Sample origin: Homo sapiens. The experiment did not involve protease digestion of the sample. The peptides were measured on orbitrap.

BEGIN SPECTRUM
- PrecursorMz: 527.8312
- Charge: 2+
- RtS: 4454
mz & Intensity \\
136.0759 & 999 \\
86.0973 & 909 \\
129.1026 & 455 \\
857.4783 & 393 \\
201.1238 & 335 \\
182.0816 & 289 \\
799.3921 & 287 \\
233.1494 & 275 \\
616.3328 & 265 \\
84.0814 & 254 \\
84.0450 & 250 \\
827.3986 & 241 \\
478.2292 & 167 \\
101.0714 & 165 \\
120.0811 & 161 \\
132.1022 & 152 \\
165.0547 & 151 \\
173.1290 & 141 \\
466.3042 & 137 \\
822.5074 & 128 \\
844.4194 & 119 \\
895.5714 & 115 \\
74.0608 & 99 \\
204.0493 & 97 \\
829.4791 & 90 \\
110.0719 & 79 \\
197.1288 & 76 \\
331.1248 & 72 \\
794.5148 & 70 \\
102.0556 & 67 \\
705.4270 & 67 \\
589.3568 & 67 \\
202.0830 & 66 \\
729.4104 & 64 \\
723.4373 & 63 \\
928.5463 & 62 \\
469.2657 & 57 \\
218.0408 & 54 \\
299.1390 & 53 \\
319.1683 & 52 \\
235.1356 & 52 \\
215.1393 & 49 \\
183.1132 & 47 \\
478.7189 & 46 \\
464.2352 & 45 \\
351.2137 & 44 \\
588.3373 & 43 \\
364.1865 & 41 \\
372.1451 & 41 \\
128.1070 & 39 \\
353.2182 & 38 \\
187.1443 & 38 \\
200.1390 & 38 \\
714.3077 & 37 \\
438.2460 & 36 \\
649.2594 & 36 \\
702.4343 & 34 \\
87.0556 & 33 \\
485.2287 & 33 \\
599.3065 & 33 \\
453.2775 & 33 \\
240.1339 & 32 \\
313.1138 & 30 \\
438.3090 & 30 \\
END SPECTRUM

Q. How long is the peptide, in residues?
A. Peptide length = 9 residues.

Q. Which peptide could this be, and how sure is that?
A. (pyro)-QLKIKEVTL (0.99)

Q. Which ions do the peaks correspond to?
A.
m/z 86.10: L/I immonium
m/z 233.15: y2
m/z 84.08: K-NH3 immonium
m/z 84.05: a1
m/z 101.07: Q immonium
m/z 132.10: y1
m/z 466.30: b4
m/z 822.51: b7
m/z 74.06: T immonium
m/z 197.13: a2
m/z 794.51: a7
m/z 102.06: E immonium
m/z 705.43: b6-H2O
m/z 589.36: y5
m/z 723.44: b6
m/z 215.14: y2-H2O
m/z 353.22: b3
m/z 702.43: y6
m/z 453.28: b8-H2O++
m/z 438.31: a4

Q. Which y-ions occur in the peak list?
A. y1, y2, y5 and y6.

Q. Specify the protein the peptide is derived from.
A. Cell division control protein 6 homolog (CDC6, Q99741), residues 474 to 482.

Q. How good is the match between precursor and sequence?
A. A theoretical m/z of 527.8290 puts the error at +4.2 ppm.

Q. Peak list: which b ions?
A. b3, b4, b6 and b7.